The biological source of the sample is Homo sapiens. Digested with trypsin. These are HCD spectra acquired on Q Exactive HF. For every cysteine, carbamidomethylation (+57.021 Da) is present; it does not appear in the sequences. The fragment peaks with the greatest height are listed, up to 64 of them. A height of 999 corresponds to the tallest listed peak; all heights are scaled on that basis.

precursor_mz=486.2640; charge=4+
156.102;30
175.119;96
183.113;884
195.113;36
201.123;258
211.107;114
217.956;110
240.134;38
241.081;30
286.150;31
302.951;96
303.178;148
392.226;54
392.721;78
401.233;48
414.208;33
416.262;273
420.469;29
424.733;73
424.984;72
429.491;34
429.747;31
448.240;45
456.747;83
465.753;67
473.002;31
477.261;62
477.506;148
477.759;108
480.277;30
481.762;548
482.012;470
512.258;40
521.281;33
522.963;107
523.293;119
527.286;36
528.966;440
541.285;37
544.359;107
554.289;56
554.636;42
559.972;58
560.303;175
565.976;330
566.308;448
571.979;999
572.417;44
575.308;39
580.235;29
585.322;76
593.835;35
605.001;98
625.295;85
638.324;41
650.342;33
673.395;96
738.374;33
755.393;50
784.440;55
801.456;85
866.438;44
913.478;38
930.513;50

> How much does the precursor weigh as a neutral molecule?
1941.027 Da, which is the difference m/z − 1.00728 multiplied by 4.

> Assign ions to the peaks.
- 175.119: y1 +R
- 303.178: y2 +Q
- 416.262: y3 +L
- 544.359: y4 +K
- 673.395: y5 +E
- 801.456: y6 +Q
- 401.233: y6^2
- 930.513: y7 +E
- 465.753: y7^2
- 593.835: y9^2 +QK
- 528.966: y12^3 +ERL
- 571.979: y13^3 +E
- 605.001: y14^3 +V
- 286.150: y2-NH3
- 784.440: y6-NH3
- 392.226: y6-H2O^2
- 392.721: y6-NH3^2
- 913.478: y7-NH3
- 456.747: y7-H2O^2
- 521.281: y8-NH3^2
- 585.322: y9-NH3^2
- 211.107: b2-H2O
- 625.295: b5-H2O
- 738.374: b6-H2O
- 866.438: b7-H2O
- 755.393: b12-NH3^2
- 201.123: a2
- 481.762: precursor-H2O^4
- 482.012: precursor-NH3^4

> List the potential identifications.
EVEERLQKEQEKLQR
Certainty: very high
Lower-ranked matches: -

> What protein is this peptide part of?
Eukaryotic translation initiation factor 4B (EIF4B, P23588), residues 375 to 389.